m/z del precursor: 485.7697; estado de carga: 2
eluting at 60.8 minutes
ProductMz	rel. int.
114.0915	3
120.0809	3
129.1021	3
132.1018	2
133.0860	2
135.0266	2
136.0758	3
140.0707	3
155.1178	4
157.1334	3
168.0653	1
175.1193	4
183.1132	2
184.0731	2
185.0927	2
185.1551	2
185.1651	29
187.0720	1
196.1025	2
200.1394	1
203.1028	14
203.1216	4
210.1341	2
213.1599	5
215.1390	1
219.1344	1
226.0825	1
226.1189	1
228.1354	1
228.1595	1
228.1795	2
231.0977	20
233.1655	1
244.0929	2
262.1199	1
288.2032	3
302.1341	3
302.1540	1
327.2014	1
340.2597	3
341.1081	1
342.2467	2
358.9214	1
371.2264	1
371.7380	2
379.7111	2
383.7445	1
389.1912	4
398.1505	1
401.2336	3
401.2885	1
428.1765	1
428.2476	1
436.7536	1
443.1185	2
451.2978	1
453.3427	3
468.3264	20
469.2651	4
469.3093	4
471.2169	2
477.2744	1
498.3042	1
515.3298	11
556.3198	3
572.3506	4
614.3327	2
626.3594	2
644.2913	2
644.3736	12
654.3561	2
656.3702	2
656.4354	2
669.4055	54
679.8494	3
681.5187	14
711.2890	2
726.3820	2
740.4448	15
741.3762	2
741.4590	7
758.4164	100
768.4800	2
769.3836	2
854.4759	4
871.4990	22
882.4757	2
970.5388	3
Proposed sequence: TEAPGNLRL
Probability: 99%
Chemical formula: C41H71N13O14; Precursor mass error: +0.5 ppm; Matched intensity: 28%; Bond coverage: 7 of 8; Taxon: Homo sapiens
Identified fragments:
114.09	y(1)-H2O
132.10	y(1)
203.10	a(2)
226.12	int APG
231.10	b(2)
288.20	y(2)
302.13	b(3)
401.29	y(3)
498.30	y(4)-NH3
515.33	y(4)
572.35	y(5)
669.41	y(6)
740.44	y(7)
970.54	precursor

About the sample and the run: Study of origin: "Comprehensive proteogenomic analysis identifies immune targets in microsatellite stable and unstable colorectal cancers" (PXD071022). Species of origin: Homo sapiens. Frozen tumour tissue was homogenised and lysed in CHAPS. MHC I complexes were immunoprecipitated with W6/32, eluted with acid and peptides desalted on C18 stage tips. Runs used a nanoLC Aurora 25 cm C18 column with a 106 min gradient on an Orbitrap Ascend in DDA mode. Sample conditions: material: primary tumor tissue (colon); clinical group: colorectal adenocarcinoma; extract: HLA class I peptides (W6/32 immunoprecipitation). Which protease was used? None; the peptides were measured undigested. The mass spectrometer used for acquisition was Orbitrap Ascend.